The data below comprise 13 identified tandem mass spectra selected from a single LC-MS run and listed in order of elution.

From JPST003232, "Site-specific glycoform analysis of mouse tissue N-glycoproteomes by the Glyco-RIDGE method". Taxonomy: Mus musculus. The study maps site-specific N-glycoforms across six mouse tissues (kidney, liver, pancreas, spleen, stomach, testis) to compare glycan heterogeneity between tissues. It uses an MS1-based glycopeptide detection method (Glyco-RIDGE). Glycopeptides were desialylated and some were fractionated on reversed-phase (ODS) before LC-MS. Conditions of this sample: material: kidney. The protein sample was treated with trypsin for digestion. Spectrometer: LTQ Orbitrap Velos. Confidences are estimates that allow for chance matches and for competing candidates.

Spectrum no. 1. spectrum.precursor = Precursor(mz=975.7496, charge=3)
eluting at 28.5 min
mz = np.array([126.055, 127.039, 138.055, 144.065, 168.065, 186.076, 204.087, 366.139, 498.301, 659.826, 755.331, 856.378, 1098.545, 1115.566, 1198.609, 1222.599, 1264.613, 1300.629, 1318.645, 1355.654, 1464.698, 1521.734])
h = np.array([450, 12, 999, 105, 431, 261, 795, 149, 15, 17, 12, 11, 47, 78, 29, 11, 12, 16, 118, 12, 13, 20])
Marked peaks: 498.301: y4, 755.331: b7, 856.378: b8, 138.055: HexNAc fragment oxonium, 144.065: HexNAc fragment oxonium, 168.065: HexNAc-2H2O oxonium, 186.076: HexNAc-H2O oxonium, 204.087: HexNAc oxonium, 366.139: HexHexNAc oxonium, 659.826: Y1 2+, 1115.566: Y0, 1318.645: Y1, 1464.698: Y1+Fuc, 1521.734: Y2
Rank 1: STEVSN[Glycan:HexNAc5Hex4Fuc1]HTLK
Assignment confidence: probable, 90%
Error: -0.3 ppm
Order not fixed by the main ion series: S1-N6, L9-K10

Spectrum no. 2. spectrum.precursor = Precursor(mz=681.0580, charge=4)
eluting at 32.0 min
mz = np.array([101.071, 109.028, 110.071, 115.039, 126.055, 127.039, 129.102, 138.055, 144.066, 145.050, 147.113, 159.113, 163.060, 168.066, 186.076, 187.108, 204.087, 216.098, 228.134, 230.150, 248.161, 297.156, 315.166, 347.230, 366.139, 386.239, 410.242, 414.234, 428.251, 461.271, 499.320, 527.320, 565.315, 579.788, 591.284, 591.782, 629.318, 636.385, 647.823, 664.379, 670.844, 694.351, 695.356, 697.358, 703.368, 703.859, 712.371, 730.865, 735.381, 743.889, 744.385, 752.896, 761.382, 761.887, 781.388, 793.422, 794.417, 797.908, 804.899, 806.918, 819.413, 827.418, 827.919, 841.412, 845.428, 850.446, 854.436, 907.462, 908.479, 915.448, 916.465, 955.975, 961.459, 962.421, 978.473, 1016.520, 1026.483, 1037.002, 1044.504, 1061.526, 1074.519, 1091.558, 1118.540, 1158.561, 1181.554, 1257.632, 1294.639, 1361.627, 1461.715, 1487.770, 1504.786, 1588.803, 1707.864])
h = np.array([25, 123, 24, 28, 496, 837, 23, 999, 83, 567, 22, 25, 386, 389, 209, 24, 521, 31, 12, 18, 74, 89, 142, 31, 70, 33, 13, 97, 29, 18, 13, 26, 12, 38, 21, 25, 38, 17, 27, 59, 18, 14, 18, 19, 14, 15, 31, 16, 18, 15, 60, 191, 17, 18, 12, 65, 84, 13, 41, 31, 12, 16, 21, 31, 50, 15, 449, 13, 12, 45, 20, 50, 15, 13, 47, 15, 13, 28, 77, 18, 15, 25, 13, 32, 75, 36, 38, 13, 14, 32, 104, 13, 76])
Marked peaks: 147.113: y1, 248.161: y2, 347.230: y3, 461.271: y4, 712.371: y7, 841.412: y8, 978.473: y9, 1091.558: y10, 703.368: y13 2+, 187.108: b2, 315.166: b3, 414.234: b4, 527.320: b5, 664.379: b6, 793.422: b7, 850.446: b8, 907.462: b9, 1158.561: b11, 579.788: b11 2+, 1257.632: b12, 629.318: b12 2+, 129.102: y1-H2O, 230.150: y2-H2O, 695.356: y7-NH3, 961.459: y9-NH3, 1074.519: y10-NH3, 297.156: b3-H2O, 670.844: b13-H2O 2+, 159.113: a2, 386.239: a4, 499.320: a5, 636.385: a6, 138.055: HexNAc fragment oxonium, 144.066: HexNAc fragment oxonium, 168.066: HexNAc-2H2O oxonium, 186.076: HexNAc-H2O oxonium, 204.087: HexNAc oxonium, 366.139: HexHexNAc oxonium, 752.896: Y0 2+, 854.436: Y1 2+, 955.975: Y2 2+, 1037.002: Y3 2+, 1504.786: Y0, 1707.864: Y1, 216.098: internal-SQ, 228.134: internal-QV, 428.251: internal-SQVL, 101.071: immonium Q, 110.071: immonium H
Rank 1: VSQVLHEGGHN[Glycan:HexNAc2Hex5]VTK
Assignment confidence: probable, 90%
Error: +0.2 ppm
Order not fixed by the main ion series: none

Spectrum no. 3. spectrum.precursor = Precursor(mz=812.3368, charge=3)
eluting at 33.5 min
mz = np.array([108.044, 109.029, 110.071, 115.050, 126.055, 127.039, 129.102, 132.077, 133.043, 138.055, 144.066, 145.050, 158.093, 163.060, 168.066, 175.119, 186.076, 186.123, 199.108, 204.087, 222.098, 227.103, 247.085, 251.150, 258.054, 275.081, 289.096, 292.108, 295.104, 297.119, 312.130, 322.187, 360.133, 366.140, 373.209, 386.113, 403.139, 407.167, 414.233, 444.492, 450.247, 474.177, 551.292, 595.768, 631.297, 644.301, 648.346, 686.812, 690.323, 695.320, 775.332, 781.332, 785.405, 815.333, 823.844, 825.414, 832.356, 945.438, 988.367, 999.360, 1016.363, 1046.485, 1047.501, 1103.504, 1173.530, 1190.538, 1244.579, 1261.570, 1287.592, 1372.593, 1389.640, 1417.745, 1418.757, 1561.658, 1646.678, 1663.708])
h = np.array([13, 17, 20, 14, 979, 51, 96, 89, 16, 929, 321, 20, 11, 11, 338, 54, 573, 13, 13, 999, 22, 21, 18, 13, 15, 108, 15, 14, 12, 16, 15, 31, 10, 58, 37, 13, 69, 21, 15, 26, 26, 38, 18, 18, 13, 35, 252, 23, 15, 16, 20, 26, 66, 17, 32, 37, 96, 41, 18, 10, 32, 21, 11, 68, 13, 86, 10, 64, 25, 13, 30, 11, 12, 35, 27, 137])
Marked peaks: 175.119: y1, 322.187: y2, 450.247: y3, 551.292: y4, 648.346: y5, 785.405: y6, 945.438: y7, 1046.485: y8, 1103.504: y9, 1190.538: y10, 595.768: y10 2+, 1261.570: y11, 631.297: y11 2+, 1389.640: y12, 695.320: y12 2+, 775.332: y13 2+, 275.081: b2, 403.139: b3, 474.177: b4, 1016.363: b9, 158.093: y1-NH3, 1372.593: y12-NH3, 686.812: y12-NH3 2+, 258.054: b2-NH3, 386.113: b3-NH3, 247.085: a2, 988.367: a9, 138.055: HexNAc fragment oxonium, 144.066: HexNAc fragment oxonium, 168.066: HexNAc-2H2O oxonium, 186.076: HexNAc-H2O oxonium, 204.087: HexNAc oxonium, 366.140: HexHexNAc oxonium, 832.356: Y0 2+, 1663.708: Y0, 199.108: internal-PT, 289.096: internal-C[Carbamidomethyl]Q, 360.133: internal-C[Carbamidomethyl]QA, 110.071: immonium H, 133.043: immonium C(cam)
Rank 1: NC[Carbamidomethyl]QASGTC[Carbamidomethyl]HPTQFR with O-linked sugar of composition HexNAc3Hex1 (+771.291 Da); the site is not settled
Assignment confidence: probable, 90%

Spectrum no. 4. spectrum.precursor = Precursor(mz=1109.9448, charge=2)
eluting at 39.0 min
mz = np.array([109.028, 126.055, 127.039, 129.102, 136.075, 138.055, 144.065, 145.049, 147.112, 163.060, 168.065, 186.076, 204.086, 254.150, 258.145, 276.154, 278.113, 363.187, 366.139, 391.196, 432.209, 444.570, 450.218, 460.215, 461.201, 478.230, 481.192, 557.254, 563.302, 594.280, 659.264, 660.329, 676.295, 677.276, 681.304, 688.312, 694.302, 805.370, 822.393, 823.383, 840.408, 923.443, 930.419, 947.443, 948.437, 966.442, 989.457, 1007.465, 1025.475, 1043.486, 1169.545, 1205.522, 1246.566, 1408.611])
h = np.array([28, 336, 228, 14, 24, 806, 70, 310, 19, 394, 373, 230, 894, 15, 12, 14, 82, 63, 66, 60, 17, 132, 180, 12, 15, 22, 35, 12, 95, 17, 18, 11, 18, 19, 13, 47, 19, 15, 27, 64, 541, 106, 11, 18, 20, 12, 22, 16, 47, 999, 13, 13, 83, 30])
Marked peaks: 147.112: y1, 276.154: y2, 363.187: y3, 450.218: y4, 563.302: y5, 278.113: b2, 391.196: b3, 478.230: b4, 694.302: b6, 129.102: y1-H2O, 258.145: y2-H2O, 432.209: y4-H2O, 460.215: b4-H2O, 461.201: b4-NH3, 676.295: b6-H2O, 677.276: b6-NH3, 138.055: HexNAc fragment oxonium, 144.065: HexNAc fragment oxonium, 168.065: HexNAc-2H2O oxonium, 186.076: HexNAc-H2O oxonium, 204.086: HexNAc oxonium, 366.139: HexHexNAc oxonium, 840.408: Y0, 1043.486: Y1, 1246.566: Y2, 1408.611: Y3, 136.075: immonium Y
Rank 1: YN[Glycan:HexNAc2Hex6]ISSEK
Assignment confidence: probable, 90%
Error: -1.4 ppm
Order not fixed by the main ion series: Y1-N2

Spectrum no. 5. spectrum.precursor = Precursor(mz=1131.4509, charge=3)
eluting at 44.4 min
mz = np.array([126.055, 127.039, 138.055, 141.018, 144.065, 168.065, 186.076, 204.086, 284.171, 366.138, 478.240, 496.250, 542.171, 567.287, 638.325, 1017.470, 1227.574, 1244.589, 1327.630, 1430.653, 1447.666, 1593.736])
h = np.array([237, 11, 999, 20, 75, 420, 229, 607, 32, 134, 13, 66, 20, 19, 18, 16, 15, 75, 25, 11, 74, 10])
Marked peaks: 284.171: y2, 496.250: y4, 567.287: y5, 638.325: y6, 1017.470: y9, 478.240: y4-H2O, 138.055: HexNAc fragment oxonium, 144.065: HexNAc fragment oxonium, 168.065: HexNAc-2H2O oxonium, 186.076: HexNAc-H2O oxonium, 204.086: HexNAc oxonium, 366.138: HexHexNAc oxonium, 1244.589: Y0, 1447.666: Y1, 1593.736: Y1+Fuc
Rank 1: NLSYEAAPDHK plus an N-glycan near 2148 Da; its composition is open
Assignment confidence: probable, 90%

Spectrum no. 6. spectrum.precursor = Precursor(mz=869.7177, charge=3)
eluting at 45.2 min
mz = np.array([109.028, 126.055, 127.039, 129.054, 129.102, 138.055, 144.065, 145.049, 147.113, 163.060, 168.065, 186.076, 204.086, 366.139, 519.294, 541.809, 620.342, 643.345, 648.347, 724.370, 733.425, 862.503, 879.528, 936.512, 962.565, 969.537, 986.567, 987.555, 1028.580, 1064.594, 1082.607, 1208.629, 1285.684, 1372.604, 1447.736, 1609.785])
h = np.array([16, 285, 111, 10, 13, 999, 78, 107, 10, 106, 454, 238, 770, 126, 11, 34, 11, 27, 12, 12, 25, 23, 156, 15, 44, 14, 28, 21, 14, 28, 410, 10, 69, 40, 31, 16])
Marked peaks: 147.113: y1, 519.294: b4, 620.342: b5, 733.425: b6, 129.102: y1-H2O, 138.055: HexNAc fragment oxonium, 144.065: HexNAc fragment oxonium, 168.065: HexNAc-2H2O oxonium, 186.076: HexNAc-H2O oxonium, 204.086: HexNAc oxonium, 366.139: HexHexNAc oxonium, 541.809: Y1 2+, 643.345: Y2 2+, 724.370: Y3 2+, 879.528: Y0, 1082.607: Y1, 1285.684: Y2, 1447.736: Y3, 1609.785: Y4
Rank 1: KLNYTLK with an N-glycan of about 1728 Da, composition not settled
Assignment confidence: probable, 90%

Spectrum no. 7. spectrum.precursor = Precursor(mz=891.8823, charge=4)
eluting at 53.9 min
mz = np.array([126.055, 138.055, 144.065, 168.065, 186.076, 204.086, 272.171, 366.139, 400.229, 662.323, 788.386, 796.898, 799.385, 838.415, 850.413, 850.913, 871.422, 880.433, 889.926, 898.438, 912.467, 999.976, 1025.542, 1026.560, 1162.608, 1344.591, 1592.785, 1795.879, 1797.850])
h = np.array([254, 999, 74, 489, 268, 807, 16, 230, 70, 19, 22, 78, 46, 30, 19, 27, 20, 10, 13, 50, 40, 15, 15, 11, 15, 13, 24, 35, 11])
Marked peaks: 272.171: y2, 400.229: y3, 662.323: y5, 799.385: y6, 912.467: y7, 1025.542: y8, 1162.608: y9, 138.055: HexNAc fragment oxonium, 144.065: HexNAc fragment oxonium, 168.065: HexNAc-2H2O oxonium, 186.076: HexNAc-H2O oxonium, 204.086: HexNAc oxonium, 366.139: HexHexNAc oxonium, 796.898: Y0 2+, 898.438: Y1 2+, 999.976: Y2 2+, 1592.785: Y0, 1795.879: Y1
Rank 1: NSTQHIIHFDQPR plus an N-glycan near 1972 Da; its composition is open
Assignment confidence: probable, 90%

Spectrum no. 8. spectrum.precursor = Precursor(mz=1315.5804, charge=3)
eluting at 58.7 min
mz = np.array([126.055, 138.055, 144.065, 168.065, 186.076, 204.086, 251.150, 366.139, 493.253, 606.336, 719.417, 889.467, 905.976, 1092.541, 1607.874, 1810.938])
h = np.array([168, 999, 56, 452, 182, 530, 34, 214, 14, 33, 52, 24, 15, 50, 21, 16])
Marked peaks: 889.467: y8, 251.150: b2, 493.253: b4, 606.336: b5, 719.417: b6, 138.055: HexNAc fragment oxonium, 144.065: HexNAc fragment oxonium, 168.065: HexNAc-2H2O oxonium, 186.076: HexNAc-H2O oxonium, 204.086: HexNAc oxonium, 366.139: HexHexNAc oxonium, 905.976: Y1 2+, 1607.874: Y0, 1810.938: Y1
Rank 1: LHNQLLPNTTTVEK plus an N-glycan near 2337 Da; its composition is open
Assignment confidence: probable, 90%

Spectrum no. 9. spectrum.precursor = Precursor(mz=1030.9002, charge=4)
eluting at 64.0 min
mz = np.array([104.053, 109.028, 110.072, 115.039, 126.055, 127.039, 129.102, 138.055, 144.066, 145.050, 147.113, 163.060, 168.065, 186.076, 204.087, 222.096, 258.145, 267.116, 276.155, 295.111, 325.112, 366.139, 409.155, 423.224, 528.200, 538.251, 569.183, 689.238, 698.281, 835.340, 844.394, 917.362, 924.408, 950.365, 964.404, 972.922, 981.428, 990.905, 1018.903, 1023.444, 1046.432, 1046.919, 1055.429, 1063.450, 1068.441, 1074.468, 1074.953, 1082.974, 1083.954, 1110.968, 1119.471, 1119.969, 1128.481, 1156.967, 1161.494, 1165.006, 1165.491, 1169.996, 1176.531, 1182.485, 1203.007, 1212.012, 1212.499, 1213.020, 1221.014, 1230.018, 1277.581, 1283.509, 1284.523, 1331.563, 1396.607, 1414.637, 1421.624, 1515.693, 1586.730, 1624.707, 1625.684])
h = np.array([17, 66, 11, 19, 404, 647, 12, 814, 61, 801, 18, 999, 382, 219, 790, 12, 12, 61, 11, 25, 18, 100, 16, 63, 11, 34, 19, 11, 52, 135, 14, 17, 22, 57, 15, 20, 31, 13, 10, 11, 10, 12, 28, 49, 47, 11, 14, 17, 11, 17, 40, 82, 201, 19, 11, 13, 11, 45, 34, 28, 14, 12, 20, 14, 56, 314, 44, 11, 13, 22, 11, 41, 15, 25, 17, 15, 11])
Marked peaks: 147.113: y1, 276.155: y2, 423.224: y3, 538.251: y4, 698.281: y5, 835.340: y6, 950.365: y7, 1063.450: y8, 1176.531: y9, 1277.581: y10, 1414.637: y11, 1515.693: y12, 1586.730: y13, 844.394: y14 2+, 924.408: y15 2+, 981.428: y16 2+, 295.111: b2, 409.155: b3, 569.183: b4, 1421.624: b12, 917.362: b15 2+, 990.905: b16 2+, 1055.429: b17 2+, 129.102: y1-H2O, 258.145: y2-H2O, 1046.432: y8-NH3, 972.922: y16-NH3 2+, 1046.919: b17-NH3 2+, 267.116: a2, 138.055: HexNAc fragment oxonium, 144.066: HexNAc fragment oxonium, 168.065: HexNAc-2H2O oxonium, 186.076: HexNAc-H2O oxonium, 204.087: HexNAc oxonium, 366.139: HexHexNAc oxonium, 1128.481: Y0 2+, 1230.018: Y1 2+, 1331.563: Y2 2+, 104.053: immonium M, 110.072: immonium H
Rank 1: MYN[Glycan:HexNAc2Hex9]C[Carbamidomethyl]TATHTLLDHC[Carbamidomethyl]DFEK
Assignment confidence: probable, 90%
Error: -1.7 ppm
Order not fixed by the main ion series: M1-Y2

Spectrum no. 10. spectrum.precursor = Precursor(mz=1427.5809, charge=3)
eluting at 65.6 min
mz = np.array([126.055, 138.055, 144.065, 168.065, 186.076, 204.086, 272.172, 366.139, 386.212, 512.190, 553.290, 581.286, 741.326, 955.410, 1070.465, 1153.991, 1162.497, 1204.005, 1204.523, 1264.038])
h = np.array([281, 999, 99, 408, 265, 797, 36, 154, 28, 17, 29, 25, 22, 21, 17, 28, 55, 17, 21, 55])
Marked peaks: 272.172: y2, 386.212: y3, 1070.465: y8, 581.286: b5, 741.326: b6, 955.410: b8, 553.290: a5, 138.055: HexNAc fragment oxonium, 144.065: HexNAc fragment oxonium, 168.065: HexNAc-2H2O oxonium, 186.076: HexNAc-H2O oxonium, 204.086: HexNAc oxonium, 366.139: HexHexNAc oxonium, 512.190: HexHexNAcFuc oxonium, 1162.497: Y0 2+, 1264.038: Y1 2+
Rank 1: MLAQHC[Carbamidomethyl]VDANNTFC[Carbamidomethyl]FENPR carrying about 1956 Da of N-glycan of unsettled composition, taking the precursor as the M+1 isotope peak
Assignment confidence: probable, 90%

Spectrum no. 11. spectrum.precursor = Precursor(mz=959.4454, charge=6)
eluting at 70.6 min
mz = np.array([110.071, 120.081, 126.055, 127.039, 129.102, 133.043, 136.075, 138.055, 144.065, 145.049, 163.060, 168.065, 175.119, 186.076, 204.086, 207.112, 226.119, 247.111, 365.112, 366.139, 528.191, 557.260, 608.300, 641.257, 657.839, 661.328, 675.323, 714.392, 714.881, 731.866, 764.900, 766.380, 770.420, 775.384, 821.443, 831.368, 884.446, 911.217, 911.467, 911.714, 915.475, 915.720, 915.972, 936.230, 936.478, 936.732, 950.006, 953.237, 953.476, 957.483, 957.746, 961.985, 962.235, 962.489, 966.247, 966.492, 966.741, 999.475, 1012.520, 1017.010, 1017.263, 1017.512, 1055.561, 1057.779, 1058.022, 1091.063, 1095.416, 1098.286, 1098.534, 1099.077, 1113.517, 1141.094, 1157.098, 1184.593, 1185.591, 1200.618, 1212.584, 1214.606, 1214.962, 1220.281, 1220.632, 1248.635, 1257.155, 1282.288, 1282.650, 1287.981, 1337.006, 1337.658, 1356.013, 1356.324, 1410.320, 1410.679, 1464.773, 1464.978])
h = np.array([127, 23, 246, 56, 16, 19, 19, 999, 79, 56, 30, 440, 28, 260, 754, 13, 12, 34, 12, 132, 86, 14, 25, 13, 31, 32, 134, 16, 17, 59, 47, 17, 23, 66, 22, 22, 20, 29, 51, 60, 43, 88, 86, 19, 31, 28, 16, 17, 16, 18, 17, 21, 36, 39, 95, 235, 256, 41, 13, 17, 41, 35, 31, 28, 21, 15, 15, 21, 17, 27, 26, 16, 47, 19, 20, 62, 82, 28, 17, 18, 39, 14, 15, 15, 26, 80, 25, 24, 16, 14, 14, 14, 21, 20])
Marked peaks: 175.119: y1, 608.300: y11 2+, 657.839: y12 2+, 764.900: y14 2+, 821.443: y15 2+, 950.006: y18 2+, 1055.561: y20 2+, 1099.077: y21 2+, 884.446: b7, 999.475: b8, 1113.517: b9, 557.260: b9 2+, 1212.584: b10, 675.323: b11 2+, 731.866: b12 2+, 775.384: b13 2+, 766.380: b13-H2O 2+, 1184.593: a10, 138.055: HexNAc fragment oxonium, 144.065: HexNAc fragment oxonium, 168.065: HexNAc-2H2O oxonium, 186.076: HexNAc-H2O oxonium, 204.086: HexNAc oxonium, 366.139: HexHexNAc oxonium, 528.191: Hex2HexNAc oxonium, 915.475: Y0 4+, 966.247: Y1 4+, 1017.010: Y2 4+, 1220.281: Y0 3+, 1287.981: Y1 3+, 110.071: immonium H, 136.075: immonium Y, 915.720: Y0 4+ 13C, 915.972: Y0 4+ 13C2, 966.492: Y1 4+ 13C, 966.741: Y1 4+ 13C2, 1017.263: Y2 4+ 13C, 1017.512: Y2 4+ 13C2, 1185.591: a10 13C
Rank 1: IRDQELEDNVHISPNGSIITIVGTRPSNHGAYR plus an N-glycan near 2093 Da; its composition is open
Assignment confidence: probable, 90%

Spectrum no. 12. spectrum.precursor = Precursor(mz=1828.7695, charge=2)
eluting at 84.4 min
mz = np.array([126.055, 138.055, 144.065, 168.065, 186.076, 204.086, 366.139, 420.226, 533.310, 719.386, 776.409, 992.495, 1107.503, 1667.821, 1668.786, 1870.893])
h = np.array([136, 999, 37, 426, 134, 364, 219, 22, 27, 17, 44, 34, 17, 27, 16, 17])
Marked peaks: 420.226: y3, 533.310: y4, 719.386: y5, 776.409: y6, 992.495: y8, 1107.503: y9, 138.055: HexNAc fragment oxonium, 144.065: HexNAc fragment oxonium, 168.065: HexNAc-2H2O oxonium, 186.076: HexNAc-H2O oxonium, 204.086: HexNAc oxonium, 366.139: HexHexNAc oxonium, 1667.821: Y0, 1870.893: Y1
Rank 1: FSLVN[Glycan:HexNAc5Hex6]DSEGWLC[Carbamidomethyl]IK selected as M+1
Assignment confidence: probable, 90%
Order not fixed by the main ion series: F1-N5, S7-E8, C12-K14

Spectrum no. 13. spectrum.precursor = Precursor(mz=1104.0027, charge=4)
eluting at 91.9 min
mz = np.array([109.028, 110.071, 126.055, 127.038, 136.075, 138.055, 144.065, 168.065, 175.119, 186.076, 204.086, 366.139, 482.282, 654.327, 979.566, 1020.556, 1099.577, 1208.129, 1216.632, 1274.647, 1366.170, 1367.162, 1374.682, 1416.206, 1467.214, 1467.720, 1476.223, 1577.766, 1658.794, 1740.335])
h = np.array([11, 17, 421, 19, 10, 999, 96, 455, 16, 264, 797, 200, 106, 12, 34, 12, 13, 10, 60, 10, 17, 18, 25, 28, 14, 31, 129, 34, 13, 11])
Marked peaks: 175.119: y1, 482.282: y4, 654.327: y6, 979.566: y9, 1020.556: y19 2+, 1099.577: y21 2+, 1216.632: y23 2+, 1208.129: y23-NH3 2+, 138.055: HexNAc fragment oxonium, 144.065: HexNAc fragment oxonium, 168.065: HexNAc-2H2O oxonium, 186.076: HexNAc-H2O oxonium, 204.086: HexNAc oxonium, 366.139: HexHexNAc oxonium, 1374.682: Y0 2+, 1476.223: Y1 2+, 1577.766: Y2 2+, 1658.794: Y3 2+, 110.071: immonium H
Rank 1: SN[Glycan:HexNAc5Hex4]DSFSAASIIFSNGRDLLVGDLHGR selected as M+1
Assignment confidence: probable, 90%
Order not fixed by the main ion series: S1-D3, S4-F5, S6-A7, A8-D17, L18-V20, G21-D22, L23-G25